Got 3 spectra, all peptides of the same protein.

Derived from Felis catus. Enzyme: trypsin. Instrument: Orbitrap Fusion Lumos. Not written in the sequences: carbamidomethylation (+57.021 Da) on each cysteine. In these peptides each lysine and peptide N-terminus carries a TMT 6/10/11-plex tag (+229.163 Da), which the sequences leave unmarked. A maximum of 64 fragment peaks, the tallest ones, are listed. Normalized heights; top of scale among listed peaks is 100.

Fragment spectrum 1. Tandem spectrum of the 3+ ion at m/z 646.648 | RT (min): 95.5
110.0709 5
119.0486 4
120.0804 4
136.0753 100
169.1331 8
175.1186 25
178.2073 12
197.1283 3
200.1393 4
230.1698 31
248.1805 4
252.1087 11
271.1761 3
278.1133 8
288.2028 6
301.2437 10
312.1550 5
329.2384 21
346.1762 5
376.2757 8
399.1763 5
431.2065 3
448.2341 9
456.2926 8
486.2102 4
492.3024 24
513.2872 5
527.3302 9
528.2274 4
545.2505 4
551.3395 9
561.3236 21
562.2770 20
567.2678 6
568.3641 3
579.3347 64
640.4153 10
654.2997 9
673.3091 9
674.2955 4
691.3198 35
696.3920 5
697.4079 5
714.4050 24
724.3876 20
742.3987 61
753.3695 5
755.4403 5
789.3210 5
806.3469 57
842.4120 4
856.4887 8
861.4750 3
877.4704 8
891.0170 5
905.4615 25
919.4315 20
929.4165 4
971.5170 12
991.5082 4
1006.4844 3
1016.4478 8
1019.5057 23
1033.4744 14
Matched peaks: 175.12 -> y1 | 288.20 -> y2 | 448.23 -> y3 | 562.28 -> y4 | 691.32 -> y5 | 806.35 -> y6 | 919.43 -> y7 | 1033.47 -> y8 | 329.24 -> b1 | 492.30 -> b2 | 579.33 -> b3 | 742.40 -> b4 | 905.46 -> b5 | 1019.51 -> b6 | 271.18 -> y2-NH3 | 431.21 -> y3-NH3 | 545.25 -> y4-NH3 | 673.31 -> y5-H2O | 674.30 -> y5-NH3 | 789.32 -> y6-NH3 | 1016.45 -> y8-NH3 | 561.32 -> b3-H2O | 724.39 -> b4-H2O | 301.24 -> a1 | 551.34 -> a3 | 714.41 -> a4 | 877.47 -> a5 | 991.51 -> a6 | 278.11 -> internal YN | 136.08 -> imm. Y | 230.17 -> whole tag
Peptide: VYSYYNLDENCIR
ID confidence: 99%

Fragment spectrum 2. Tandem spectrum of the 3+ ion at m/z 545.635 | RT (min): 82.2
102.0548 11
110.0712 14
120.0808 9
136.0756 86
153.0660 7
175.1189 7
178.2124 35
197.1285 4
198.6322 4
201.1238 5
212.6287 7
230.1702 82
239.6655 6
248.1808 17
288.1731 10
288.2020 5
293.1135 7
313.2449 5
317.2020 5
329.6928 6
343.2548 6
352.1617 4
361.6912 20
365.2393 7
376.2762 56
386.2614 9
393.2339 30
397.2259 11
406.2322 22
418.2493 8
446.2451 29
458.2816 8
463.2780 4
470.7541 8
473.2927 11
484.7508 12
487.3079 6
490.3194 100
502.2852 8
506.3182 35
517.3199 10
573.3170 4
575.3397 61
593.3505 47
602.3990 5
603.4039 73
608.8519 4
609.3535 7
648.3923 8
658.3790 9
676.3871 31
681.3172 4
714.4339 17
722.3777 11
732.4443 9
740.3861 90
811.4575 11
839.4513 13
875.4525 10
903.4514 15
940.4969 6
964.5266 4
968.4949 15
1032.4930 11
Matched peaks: 376.28 -> y1 | 490.32 -> y2 | 603.40 -> y3 | 732.44 -> y4 | 393.23 -> b1 | 506.32 -> b2 | 593.35 -> b3 | 740.39 -> b4 | 903.45 -> b5 | 1032.49 -> b6 | 473.29 -> y2-NH3 | 714.43 -> y4-H2O | 575.34 -> b3-H2O | 676.39 -> b4-CH4SO | 722.38 -> b4-H2O | 839.45 -> b5-CH4SO | 968.49 -> b6-CH4SO | 365.24 -> a1 | 875.45 -> a5 | 201.12 -> internal IS | 293.11 -> internal YE | 102.05 -> imm. E | 136.08 -> imm. Y | 230.17 -> whole tag
Peptide: YISM(+15.99)YELNK
ID confidence: 99%

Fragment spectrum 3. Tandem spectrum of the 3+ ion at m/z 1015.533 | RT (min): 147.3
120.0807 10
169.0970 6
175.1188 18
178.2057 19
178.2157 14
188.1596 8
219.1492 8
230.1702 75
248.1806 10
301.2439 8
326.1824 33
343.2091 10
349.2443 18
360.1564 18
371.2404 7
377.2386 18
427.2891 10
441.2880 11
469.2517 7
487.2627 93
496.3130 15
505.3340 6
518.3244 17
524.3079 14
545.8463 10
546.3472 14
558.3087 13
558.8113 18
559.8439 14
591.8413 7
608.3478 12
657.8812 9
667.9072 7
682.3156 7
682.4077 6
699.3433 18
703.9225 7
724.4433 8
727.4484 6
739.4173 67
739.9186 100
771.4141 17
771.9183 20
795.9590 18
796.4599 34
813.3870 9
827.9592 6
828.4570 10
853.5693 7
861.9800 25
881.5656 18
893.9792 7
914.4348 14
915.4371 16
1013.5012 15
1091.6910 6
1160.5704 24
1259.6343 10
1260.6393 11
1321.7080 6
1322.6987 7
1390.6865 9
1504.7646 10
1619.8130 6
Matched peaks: 175.12 -> y1 | 343.21 -> y3 | 487.26 -> y5 | 699.34 -> y7 | 813.39 -> y8 | 914.43 -> y9 | 1013.50 -> y10 | 1160.57 -> y11 | 1259.63 -> y12 | 1390.69 -> y13 | 377.24 -> b1 | 524.31 -> b2 | 881.57 -> b3 | 441.29 -> b3²⁺ | 518.32 -> b5²⁺ | 591.84 -> b6²⁺ | 771.41 -> b9²⁺ | 827.96 -> b10²⁺ | 326.18 -> y3-NH3 | 469.25 -> y5-H2O | 682.32 -> y7-NH3 | 349.24 -> a1 | 496.31 -> a2 | 853.57 -> a3 | 360.16 -> internal PFD | 120.08 -> imm. F | 230.17 -> whole tag | 771.92 -> b9²⁺ 13C | 828.46 -> b10²⁺ 13C | 915.44 -> y9 13C | 1260.64 -> y12 13C
Peptide: FFKPGM(+15.99)PFDLMVFVTNPDGSPAR
ID confidence: 99%

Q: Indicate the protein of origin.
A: Complement C3 (C3, A0ABI8ASK7).